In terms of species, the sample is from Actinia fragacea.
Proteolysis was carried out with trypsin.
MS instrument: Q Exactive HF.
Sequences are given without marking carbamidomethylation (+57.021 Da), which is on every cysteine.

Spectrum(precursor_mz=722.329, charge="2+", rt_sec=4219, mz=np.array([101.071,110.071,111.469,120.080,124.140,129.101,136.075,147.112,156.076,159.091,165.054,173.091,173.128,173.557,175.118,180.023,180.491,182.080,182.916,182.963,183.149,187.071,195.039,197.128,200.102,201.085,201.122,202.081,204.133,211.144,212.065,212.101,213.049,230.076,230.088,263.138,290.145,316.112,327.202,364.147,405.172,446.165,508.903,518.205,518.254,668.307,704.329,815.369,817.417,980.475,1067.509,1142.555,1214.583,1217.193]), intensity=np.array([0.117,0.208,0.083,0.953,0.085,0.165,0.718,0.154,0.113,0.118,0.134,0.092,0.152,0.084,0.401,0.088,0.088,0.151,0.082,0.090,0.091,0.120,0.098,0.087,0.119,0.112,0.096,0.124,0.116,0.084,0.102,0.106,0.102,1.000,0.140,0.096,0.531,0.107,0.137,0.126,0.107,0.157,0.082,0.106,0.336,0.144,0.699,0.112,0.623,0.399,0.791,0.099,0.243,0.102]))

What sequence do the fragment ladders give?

Neutral precursor mass: 1442.643 Da, from m/z 722.329 at charge 2+.

y ions in order from the C-terminus, measured from water plus a proton (19.018):
y1 175.118: +156.100 = R
y2 290.145: +115.027 = D
y3 405.172: +115.027 = D
y4 518.254: +113.082 = L/I
y5 704.329: +186.075 = W
y6 817.417: +113.088 = L/I
y7 980.475: +163.058 = Y
y8 1067.509: +87.034 = S
y9 1214.583: +147.074 = F
From the last y ion to the intact peptide (MH+): 229.07 = possibly D + N

The steps fix <229.07>FSYLWLDDR, where a mass stands for residues that they leave open. Read L as L or I.

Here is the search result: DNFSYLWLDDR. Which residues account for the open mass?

229.07: DN, 229.070 by calculation
Total: 1442.647 Da calculated, 1442.643 Da from the precursor.

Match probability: 99%
Fragment matches: y_1 175.118; y_2 290.145; y_3 405.172; y_4 518.254; y_5 704.329; y_6 817.417; y_7 980.475; y_8 1067.509; y_9 1214.583; b_2 230.076; b_2-H2O 212.065; b_2-NH3 213.049; b_4-H2O 446.165; a_2 202.081; F immonium 120.080; Y immonium 136.075; W immonium 159.091